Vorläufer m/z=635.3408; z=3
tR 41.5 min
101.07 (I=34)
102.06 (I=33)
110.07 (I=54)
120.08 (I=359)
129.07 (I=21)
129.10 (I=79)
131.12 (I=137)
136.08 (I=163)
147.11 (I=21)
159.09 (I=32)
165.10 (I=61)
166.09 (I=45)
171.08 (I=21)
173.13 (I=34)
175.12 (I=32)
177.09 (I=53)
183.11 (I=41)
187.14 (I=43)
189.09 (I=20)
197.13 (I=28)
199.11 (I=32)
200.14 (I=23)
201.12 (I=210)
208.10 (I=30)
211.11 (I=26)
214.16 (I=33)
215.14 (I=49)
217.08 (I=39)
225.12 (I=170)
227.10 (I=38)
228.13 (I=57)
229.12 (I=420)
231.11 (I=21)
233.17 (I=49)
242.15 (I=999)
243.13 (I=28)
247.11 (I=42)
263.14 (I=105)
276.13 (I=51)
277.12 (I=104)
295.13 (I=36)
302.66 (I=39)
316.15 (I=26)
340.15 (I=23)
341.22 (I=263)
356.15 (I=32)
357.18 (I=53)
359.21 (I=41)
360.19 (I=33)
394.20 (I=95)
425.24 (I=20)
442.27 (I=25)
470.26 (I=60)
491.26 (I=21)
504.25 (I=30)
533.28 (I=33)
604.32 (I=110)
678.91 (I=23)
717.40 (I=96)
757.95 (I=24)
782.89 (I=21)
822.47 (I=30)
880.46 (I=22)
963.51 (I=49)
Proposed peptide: TDVVESWIKDKESIVR (60%)
Neutral mass: 1903.001 Da
Fragment assignments:
102.06	imm E
159.09	imm W
175.12	y(1)
189.09	a(2)
217.08	b(2)
316.15	b(3)

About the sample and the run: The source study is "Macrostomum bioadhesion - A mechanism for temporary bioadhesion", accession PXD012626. Sample from Macrostomum lignano. Sample details: strain: DV1. For digestion, trypsin was used. The fragmentation method was HCD, and the measurements were made on Q Exactive.